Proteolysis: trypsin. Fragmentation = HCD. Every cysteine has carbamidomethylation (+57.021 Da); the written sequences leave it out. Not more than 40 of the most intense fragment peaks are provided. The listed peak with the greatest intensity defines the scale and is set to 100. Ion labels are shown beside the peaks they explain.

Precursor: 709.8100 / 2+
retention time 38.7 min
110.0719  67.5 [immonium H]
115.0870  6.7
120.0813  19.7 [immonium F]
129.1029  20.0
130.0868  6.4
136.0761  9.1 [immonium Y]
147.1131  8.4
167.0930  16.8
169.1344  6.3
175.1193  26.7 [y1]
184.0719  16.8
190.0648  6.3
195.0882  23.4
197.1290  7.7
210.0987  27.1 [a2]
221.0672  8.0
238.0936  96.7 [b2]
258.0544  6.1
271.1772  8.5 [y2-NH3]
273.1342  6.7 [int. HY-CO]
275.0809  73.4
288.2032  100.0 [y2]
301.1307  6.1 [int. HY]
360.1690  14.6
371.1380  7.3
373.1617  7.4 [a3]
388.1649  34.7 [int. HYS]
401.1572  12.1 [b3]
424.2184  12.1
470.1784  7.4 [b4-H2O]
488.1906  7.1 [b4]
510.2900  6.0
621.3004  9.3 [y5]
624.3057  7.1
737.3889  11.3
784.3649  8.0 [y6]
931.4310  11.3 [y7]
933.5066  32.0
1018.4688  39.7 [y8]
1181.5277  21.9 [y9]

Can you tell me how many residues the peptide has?
11 amino acid residues.

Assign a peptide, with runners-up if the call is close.
1. [Carbamyl]-GHYSFYSMDIR	99%

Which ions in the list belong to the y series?
y1, y2, y5, y6, y7, y8 and y9.

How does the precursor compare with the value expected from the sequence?
With a calculated m/z of 709.8115, the error comes to -2.1 ppm.

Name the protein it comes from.
Bactericidal permeability-increasing protein (BPI, P17213), residues 80 to 90.

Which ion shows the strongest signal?
m/z 288.2032 represents y2, namely the last 2 residues (IR), charge 1+.